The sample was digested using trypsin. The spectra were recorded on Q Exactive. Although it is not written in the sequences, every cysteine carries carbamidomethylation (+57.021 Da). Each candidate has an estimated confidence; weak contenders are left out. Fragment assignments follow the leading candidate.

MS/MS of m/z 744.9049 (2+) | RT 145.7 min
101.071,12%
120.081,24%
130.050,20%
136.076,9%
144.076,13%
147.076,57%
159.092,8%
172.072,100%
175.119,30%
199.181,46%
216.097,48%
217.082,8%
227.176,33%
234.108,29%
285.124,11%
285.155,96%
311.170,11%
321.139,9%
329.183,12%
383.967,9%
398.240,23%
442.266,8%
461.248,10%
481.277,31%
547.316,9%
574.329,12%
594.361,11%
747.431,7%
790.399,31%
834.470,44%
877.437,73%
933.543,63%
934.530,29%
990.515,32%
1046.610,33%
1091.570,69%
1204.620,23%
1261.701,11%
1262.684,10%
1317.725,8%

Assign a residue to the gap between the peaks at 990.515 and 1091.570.
The residue matching the gap of 101.055 is threonine (T), residue mass 101.048.

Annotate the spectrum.
101.071 (Imm-Q), 144.076 (a1), 172.072 (b1), 175.119 (y1), 199.181 (internal-LL-CO), 216.097 (internal-SQ), 217.082 (internal-SE), 227.176 (internal-LL), 285.155 (b2), 311.170 (internal-LSQ-H2O), 329.183 (internal-LSQ), 398.240 (b3), 461.248 (y4), 481.277 (b4-H2O), 574.329 (y5), 594.361 (b5-H2O), 790.399 (y7), 877.437 (y8), 990.515 (y9), 1091.570 (y10), 1317.725 (y12)

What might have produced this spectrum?
[+43.0058]-QLLTLSSELSQAR
Probability correct: 0.90

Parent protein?
Ezrin (EZR, P15311), residues 530 to 542.